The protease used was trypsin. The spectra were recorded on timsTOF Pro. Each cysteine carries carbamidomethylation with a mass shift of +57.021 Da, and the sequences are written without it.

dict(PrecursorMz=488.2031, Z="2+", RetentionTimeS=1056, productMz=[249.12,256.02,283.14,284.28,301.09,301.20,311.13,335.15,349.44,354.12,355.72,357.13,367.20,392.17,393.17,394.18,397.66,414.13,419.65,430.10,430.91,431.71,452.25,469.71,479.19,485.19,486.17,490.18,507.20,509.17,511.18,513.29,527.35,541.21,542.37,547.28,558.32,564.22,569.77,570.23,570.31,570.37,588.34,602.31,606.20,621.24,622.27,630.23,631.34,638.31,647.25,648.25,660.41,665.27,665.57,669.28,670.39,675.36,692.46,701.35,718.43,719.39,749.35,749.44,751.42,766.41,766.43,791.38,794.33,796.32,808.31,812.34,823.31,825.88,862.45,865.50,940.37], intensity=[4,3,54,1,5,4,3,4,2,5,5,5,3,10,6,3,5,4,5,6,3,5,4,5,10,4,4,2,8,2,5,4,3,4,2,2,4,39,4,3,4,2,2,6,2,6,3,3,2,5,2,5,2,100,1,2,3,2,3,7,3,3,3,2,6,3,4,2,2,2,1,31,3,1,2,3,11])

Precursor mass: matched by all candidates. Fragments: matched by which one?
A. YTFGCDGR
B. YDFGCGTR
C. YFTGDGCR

C fits best. Count of matched b and y ions: 3 for A, 1 for B and 7 for C.

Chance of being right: 0.99
Ions assigned:
  249.12 internal FT
  283.14 a2
  311.13 b2
  335.15 y2
  392.17 y3
  394.18 b3-18
  397.66 y7-18^2+
  507.20 y4
  564.22 y5
  647.25 y6-18
  648.25 y6-17
  665.27 y6
  794.33 y7-18
  812.34 y7